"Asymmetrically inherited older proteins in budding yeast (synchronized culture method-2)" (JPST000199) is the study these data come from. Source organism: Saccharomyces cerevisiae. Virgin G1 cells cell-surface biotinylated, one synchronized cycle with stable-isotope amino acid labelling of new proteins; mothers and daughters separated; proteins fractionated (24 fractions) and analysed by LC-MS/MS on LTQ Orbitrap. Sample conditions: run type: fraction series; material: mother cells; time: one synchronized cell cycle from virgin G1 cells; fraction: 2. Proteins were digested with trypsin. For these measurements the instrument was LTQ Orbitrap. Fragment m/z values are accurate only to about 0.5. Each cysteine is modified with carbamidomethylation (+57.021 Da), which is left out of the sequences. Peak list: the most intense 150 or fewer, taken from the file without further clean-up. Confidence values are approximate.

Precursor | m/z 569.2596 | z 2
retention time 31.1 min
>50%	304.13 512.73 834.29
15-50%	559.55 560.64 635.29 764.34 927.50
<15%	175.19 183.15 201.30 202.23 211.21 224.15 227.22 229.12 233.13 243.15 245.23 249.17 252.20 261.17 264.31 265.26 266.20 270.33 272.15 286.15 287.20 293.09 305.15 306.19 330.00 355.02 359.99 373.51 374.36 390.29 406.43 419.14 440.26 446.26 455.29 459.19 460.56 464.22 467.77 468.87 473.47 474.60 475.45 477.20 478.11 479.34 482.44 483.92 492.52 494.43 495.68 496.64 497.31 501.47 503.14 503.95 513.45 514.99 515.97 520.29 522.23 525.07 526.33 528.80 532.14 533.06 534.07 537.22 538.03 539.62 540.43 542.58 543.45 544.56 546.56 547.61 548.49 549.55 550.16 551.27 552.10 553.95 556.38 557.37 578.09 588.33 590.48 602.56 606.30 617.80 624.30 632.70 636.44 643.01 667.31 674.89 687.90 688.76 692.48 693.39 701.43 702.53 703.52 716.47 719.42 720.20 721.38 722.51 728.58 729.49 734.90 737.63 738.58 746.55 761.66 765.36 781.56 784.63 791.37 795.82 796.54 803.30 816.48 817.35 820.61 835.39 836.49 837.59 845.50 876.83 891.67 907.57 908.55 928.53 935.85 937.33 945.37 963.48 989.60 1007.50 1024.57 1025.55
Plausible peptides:
* IPYESEDER - secure
Modifications: none | Error: +5.3 ppm | Explained intensity: 63% | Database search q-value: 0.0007 | Source protein: Cytoplasmic 60S subunit biogenesis factor REI1 (REI1, P38344) | Location: 242-250 | Organism: Saccharomyces cerevisiae | Observed mass: 1136.505 Da | Stretches of unproven order: S5-E6
Labelled peaks: 175.19 y1, 304.13 y2, 419.14 y3, 635.29 y5, 764.34 y6, 927.50 y7, 464.22 y7++, 1024.57 y8, 512.73 y8++, 503.14 b4, 834.29 b7, 286.15 y2-H2O, 636.44 y5 isotope, 765.36 y6 isotope, 835.39 b7 isotope, 928.53 y7 isotope, 1025.55 y8 isotope